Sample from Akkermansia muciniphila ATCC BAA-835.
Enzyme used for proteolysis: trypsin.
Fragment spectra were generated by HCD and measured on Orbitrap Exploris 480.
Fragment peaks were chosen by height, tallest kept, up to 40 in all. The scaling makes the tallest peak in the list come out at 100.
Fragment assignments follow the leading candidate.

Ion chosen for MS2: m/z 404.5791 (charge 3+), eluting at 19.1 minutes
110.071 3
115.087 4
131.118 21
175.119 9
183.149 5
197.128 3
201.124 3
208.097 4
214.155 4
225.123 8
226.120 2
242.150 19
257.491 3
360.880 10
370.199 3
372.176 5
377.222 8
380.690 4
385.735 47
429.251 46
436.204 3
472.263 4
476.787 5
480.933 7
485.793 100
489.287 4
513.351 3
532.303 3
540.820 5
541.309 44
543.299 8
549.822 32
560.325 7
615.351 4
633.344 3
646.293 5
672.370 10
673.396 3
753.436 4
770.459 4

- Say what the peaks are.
  y1 175.119; int(LS) 201.124; a2 214.155; b2-NH3 225.123; b2 242.150; y7-NH3^2+ 377.222; y7^2+ 385.735; y8^2+ 429.251; y4-NH3 472.263; y9-H2O^2+ 476.787; y9^2+ 485.793; y4 489.287; y10-H2O^2+ 540.820; y10-NH3^2+ 541.309; y5-NH3 543.299; y10^2+ 549.822; y5 560.325; y7-NH3 753.436; y7 770.459

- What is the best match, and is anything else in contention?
  1) LQLSPIAGTRR (0.99)

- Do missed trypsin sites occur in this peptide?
  1, C-terminal to R10.

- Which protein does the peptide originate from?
  Anthranilate synthase (Amuc_1531, B2ULG5), residues 268 to 278.

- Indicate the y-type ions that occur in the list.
  y1, y4, y5, y7, y8, y9 and y10.